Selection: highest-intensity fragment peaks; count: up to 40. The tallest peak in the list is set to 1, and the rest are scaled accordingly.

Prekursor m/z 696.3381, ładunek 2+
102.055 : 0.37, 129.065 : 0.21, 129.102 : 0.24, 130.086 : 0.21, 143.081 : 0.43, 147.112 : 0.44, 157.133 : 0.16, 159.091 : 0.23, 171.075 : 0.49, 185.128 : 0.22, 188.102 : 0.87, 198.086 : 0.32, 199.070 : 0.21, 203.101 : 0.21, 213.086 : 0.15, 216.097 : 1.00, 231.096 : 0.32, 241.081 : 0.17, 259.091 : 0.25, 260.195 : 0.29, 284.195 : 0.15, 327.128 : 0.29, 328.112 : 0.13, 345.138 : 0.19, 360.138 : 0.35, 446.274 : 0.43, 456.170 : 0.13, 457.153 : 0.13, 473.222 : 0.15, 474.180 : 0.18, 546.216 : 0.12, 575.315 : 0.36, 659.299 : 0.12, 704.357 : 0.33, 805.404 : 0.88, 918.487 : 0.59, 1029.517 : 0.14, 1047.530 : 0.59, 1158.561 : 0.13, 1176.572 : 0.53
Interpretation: NTEELTEEWLK
P(correct): 0.99
Modifications: none
Calculated monoisotopic mass: 1390.6616 Da
Precursor mass error: +0.0 ppm
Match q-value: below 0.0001
Protein's organism: Sparus aurata
Neutral mass: 1390.662 Da
Fragment matches: Imm-E = 102.055; y1-H2O = 129.102; y1-NH3 = 130.086; y1 = 147.112; Imm-W = 159.091; a2 = 188.102; b2-H2O = 198.086; b2-NH3 = 199.070; TE-CO internal = 203.101; TE-H2O internal = 213.086; b2 = 216.097; TE internal = 231.096; EE-H2O internal = 241.081; EE internal = 259.091; y2 = 260.195; b3-H2O = 327.128; b3-NH3 = 328.112; b3 = 345.138; TEE internal = 360.138; y3 = 446.274; b4-H2O = 456.170; b4-NH3 = 457.153; TEEL internal = 473.222; b4 = 474.180; TEEW internal = 546.216; y4 = 575.315; y5 = 704.357; y6 = 805.404; y7 = 918.487; y8-H2O = 1029.517; y8 = 1047.530; y9-H2O = 1158.561; y9 = 1176.572

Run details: The biological source of the sample is Sparus aurata. Sample conditions: material: skin mucus; treatment: hypoxia. Digested with trypsin. Acquisition was done on Q Exactive.